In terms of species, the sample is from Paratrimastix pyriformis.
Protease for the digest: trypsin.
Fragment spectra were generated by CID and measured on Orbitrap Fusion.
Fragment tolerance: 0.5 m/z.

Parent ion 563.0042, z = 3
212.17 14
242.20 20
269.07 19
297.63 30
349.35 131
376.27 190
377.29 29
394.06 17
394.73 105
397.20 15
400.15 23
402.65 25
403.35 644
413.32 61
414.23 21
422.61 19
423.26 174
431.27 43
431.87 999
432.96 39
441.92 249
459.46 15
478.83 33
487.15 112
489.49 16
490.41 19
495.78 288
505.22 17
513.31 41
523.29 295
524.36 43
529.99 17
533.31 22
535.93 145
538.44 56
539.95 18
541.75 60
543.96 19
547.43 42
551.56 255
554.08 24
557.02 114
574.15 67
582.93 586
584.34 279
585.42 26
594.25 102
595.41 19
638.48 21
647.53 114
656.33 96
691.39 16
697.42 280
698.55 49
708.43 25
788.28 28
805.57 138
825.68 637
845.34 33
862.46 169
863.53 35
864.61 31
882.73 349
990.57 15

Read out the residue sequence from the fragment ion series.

The precursor ion at m/z 563.0042 carries charge 3+, so its neutral mass is 1685.991 Da.

y ions in order from the C-terminus, measured from water plus a proton (19.018):
y1 376.27: +357.25 = K(+229.16)
y2 523.29: +147.02 = a gap consistent with F, or M(+15.99)
y3 594.25: +70.96 = A
y4 708.43: +114.18 = N
y5 805.57: +97.14 = P
y6 862.46: +56.89 = G
Whole peptide (MH+) minus the last y ion: 824.54 = an unassigned stretch

Beginning at a proton (1.007), read the b ions from the N-terminus:
b2 400.15: +399.14 = a mass that would fit A + V, or G + L/I, after taking off the terminal +229.16
b3 513.31: +113.16 = L/I
b4 584.34: +71.03 = A
b5 697.42: +113.08 = L/I
b6 825.68: +128.26 = Q
b7 882.73: +57.05 = G

What the steps support is [399.14]LALQGPNA[147.02]K(tmt); they leave the rest open. L is written for L/I.

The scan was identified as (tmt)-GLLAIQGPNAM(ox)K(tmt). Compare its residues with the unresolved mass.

The gap of 399.14 is (tmt)-GL, calculated 399.268.
The gap of 147.02 is M(ox), calculated 147.035.
Total: 1685.990 Da calculated, 1685.991 Da from the precursor.

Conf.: almost certain, 99%
Peak annotations:
y6^2: 431.87
y5^2: 403.35
b6: 825.68
b10^2: 582.93
b7: 882.73
y2: 523.29
y7^2: 495.78
b5: 697.42
b4: 584.34
b7^2: 441.92
y1: 376.27
y6: 862.46
y5: 805.57
b5^2: 349.35
b11-H2O^2: 647.53
precursor-H2O^3: 557.02
y3: 594.25
b11^2: 656.33
b6^2: 413.32
b9-H2O^2: 538.44
b5 13C: 698.55
y2 13C: 524.36
b9^2: 547.43
b3: 513.31
y6 13C: 863.53
y3^2: 297.63
y1 13C: 377.29
b4 13C: 585.42
y4: 708.43
b2: 400.15
y3 13C: 595.41